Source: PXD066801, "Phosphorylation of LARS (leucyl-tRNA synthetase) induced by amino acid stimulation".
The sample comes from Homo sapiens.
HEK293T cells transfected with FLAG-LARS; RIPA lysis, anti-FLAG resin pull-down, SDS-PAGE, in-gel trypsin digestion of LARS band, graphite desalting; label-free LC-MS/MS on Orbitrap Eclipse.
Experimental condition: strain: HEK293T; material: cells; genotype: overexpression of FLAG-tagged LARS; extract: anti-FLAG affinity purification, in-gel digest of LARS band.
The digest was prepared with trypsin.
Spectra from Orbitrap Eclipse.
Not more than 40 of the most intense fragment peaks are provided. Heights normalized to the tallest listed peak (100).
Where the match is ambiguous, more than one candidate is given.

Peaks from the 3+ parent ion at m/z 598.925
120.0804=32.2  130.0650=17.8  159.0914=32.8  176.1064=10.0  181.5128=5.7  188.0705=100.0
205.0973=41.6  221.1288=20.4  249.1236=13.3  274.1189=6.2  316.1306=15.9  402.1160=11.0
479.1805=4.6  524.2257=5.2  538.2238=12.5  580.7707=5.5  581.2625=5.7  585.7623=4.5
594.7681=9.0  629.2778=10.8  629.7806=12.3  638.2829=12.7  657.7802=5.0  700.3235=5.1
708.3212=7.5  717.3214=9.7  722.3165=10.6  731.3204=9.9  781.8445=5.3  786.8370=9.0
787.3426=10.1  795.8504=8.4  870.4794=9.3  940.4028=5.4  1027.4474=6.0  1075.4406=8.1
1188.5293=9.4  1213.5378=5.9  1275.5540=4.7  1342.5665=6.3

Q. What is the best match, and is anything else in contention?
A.
- FTDDDKTDHLSWEW, probability 99%

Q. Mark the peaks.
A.
- immonium F, 120.08
- immonium W, 159.09
- y1, 205.10
- a2, 221.13
- b2, 249.12
- internal-SW, 274.12
- y2-H2O, 316.13
- b4, 479.18
- b9++, 538.22
- b10-H2O++, 585.76
- b10++, 594.77
- b11-H2O++, 629.28
- b11-NH3++, 629.78
- b11++, 638.28
- b12-H2O++, 722.32
- b12++, 731.32
- b13-H2O++, 786.84
- b13-NH3++, 787.34
- b13++, 795.85
- b9, 1075.44
- b10, 1188.53
- b11, 1275.55

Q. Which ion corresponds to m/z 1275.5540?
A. The annotation at m/z 1275.5540 is b11, which stands for the first 11 residues (FTDDDKTDHLS), charge 1+.